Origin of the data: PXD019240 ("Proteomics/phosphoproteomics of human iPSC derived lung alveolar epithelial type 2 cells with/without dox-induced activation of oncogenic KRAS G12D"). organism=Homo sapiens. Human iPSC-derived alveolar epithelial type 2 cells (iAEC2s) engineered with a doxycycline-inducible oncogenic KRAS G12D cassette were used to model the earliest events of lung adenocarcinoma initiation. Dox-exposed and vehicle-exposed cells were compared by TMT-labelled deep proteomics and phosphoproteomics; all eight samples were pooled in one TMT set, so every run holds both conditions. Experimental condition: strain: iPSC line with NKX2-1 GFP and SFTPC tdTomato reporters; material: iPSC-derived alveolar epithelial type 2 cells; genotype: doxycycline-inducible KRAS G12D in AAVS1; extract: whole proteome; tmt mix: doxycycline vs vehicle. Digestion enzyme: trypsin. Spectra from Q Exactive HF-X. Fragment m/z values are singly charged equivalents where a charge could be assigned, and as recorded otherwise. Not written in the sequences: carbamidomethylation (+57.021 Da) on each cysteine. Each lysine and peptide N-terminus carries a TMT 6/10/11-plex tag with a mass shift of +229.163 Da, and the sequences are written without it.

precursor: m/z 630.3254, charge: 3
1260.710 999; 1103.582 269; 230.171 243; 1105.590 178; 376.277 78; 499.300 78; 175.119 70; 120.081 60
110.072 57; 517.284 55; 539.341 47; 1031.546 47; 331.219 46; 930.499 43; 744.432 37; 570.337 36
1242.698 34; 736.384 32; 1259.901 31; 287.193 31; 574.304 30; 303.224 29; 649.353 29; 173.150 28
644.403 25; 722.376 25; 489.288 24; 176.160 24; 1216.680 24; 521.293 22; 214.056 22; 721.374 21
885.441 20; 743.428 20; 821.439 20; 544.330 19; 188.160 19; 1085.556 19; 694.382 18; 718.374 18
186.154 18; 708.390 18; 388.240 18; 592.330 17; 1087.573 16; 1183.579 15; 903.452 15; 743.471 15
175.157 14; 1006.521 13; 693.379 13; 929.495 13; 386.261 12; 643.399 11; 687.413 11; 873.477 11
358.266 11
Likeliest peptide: GSFAGSFGGAGGHAPGVAR 0.99
Theoretical neutral mass: 1887.9543 Da | Error: +0.0 ppm | Explained intensity: 23% | Bonds covered: 10 of 18 | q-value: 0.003 | Protein match: Heterogeneous nuclear ribonucleoprotein M (HNRNPM, P52272) | Order not shown by the fragments: S2-F3, G8-A10, G11-H13, P15-A18
Fragment matches: 110.072 [imm H]; 120.081 [imm F]; 175.119 [y1]; 230.171 [tag ion]; 287.193 [b1]; 499.300 [y5]; 521.293 [b3]; 570.337 [y6]; 592.330 [b4]; 649.353 [b5]; 708.390 [a6]; 718.374 [b6-H2O]; 736.384 [b6]; 821.439 [y9]; 1006.521 [y12]